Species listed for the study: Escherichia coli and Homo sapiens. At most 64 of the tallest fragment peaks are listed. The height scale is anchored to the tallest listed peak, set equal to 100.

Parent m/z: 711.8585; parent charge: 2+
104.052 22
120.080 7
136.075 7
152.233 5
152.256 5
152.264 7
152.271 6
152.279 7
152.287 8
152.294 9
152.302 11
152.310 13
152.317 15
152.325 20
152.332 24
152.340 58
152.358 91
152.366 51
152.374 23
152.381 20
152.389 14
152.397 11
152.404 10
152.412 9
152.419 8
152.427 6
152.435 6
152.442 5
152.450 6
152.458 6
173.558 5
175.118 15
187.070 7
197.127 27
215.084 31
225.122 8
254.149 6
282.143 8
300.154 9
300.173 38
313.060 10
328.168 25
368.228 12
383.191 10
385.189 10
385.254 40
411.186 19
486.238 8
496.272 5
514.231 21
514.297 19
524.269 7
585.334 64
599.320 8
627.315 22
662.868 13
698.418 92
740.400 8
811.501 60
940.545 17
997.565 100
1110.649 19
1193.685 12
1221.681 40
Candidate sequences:
  MT[Phospho]IGEIIAEPLR - 99%
Modified residues: phosphorylation on T2
Share of listed intensity explained: 49%
Cleavages seen: 9 of 11
Stretches of unproven order: M1-T2, P10-L11
Ion assignments:
104.052 → imm M
175.118 → y1
187.070 → internal GE
215.084 → b2-H3PO4
282.143 → internal IGE-H2O
300.154 → internal IGE
313.060 → b2
328.168 → b3-H3PO4
368.228 → y3-NH3
385.189 → b4-H3PO4
385.254 → y3
514.231 → b5-H3PO4
514.297 → y4
585.334 → y5
627.315 → b6-H3PO4
662.868 → p-H3PO4++
698.418 → y6
740.400 → b7-H3PO4
811.501 → y7
940.545 → y8
997.565 → y9
1110.649 → y10
1193.685 → y11-H3PO4